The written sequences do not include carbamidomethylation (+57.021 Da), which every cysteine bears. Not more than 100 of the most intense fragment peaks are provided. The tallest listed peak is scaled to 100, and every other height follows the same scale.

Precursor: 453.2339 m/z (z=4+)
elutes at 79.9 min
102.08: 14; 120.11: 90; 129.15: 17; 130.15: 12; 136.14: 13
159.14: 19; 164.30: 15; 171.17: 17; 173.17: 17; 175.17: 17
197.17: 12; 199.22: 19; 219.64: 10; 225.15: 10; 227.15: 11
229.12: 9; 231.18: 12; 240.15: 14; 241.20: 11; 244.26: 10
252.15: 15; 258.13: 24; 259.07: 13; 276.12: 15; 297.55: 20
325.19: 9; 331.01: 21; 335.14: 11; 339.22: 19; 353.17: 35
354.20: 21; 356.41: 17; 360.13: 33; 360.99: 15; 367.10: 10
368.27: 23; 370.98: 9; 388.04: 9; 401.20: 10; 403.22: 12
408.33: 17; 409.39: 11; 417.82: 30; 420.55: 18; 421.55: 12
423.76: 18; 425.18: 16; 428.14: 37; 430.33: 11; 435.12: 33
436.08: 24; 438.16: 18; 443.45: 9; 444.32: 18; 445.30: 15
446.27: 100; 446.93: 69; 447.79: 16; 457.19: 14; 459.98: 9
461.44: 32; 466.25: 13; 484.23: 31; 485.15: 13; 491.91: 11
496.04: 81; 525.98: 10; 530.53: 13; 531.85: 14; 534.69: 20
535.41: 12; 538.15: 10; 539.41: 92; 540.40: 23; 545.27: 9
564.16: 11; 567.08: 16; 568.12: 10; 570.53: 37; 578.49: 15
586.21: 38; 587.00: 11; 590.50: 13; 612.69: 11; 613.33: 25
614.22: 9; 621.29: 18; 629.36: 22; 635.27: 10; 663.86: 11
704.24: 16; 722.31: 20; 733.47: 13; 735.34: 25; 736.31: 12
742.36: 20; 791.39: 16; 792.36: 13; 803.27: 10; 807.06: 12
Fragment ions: no assignments
Sequences that fit: none found

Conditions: Proteolysis: trypsin. Fragmentation = HCD. Fragment m/z values are accurate only to about 0.5.